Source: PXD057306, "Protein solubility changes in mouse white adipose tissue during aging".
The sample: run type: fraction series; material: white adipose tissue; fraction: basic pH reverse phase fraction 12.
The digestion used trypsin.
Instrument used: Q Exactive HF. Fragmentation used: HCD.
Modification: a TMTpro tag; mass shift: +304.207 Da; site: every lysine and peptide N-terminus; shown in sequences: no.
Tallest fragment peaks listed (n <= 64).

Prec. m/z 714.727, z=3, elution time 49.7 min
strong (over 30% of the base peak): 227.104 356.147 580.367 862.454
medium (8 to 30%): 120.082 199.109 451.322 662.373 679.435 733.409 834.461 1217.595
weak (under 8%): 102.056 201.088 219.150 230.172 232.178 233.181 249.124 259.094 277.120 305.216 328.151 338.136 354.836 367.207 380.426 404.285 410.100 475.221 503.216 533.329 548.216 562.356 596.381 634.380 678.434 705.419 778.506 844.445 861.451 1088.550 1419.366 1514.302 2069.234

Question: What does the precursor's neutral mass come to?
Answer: It comes to 2141.159 Da, via (m/z − 1.00728) × 3.

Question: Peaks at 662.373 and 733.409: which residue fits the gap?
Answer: A difference of 71.036 is observed; it matches alanine (A), residue mass 71.037.

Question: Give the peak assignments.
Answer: y1 +K (451.32); y2 +E (580.37); y3 +V (679.44); y4 +V (778.51); b1 +V (404.29); b2 +E (533.33); b3 +E (662.37); b4 +A (733.41); b5 +E (862.45); b7 +PE (1088.55); b8 +E (1217.60); y2-H2O (562.36); b5-H2O (844.45); a3 (634.38); a4 (705.42); a5 (834.46); int(EP-CO) (199.11); int(EA) (201.09); int(EP) (227.10); int(EF-CO) (249.12); int(EE) (259.09); int(EF) (277.12); int(EPE-H2O) (338.14); int(EPE) (356.15); int(PEEF) (503.22); imm(E) (102.06); imm(F) (120.08); whole tag (305.22)

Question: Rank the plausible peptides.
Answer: VEEAEPEEFVVEK (firm)

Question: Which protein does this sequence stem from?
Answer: Chromobox protein homolog 3 (Cbx3, P23198), residues 22 to 34.

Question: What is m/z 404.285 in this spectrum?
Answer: That peak, m/z 404.285, is b1: the first residue (V), charge 1+.

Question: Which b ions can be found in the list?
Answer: b1, b2, b3, b4, b5, b7 and b8.

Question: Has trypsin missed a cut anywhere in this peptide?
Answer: None were missed.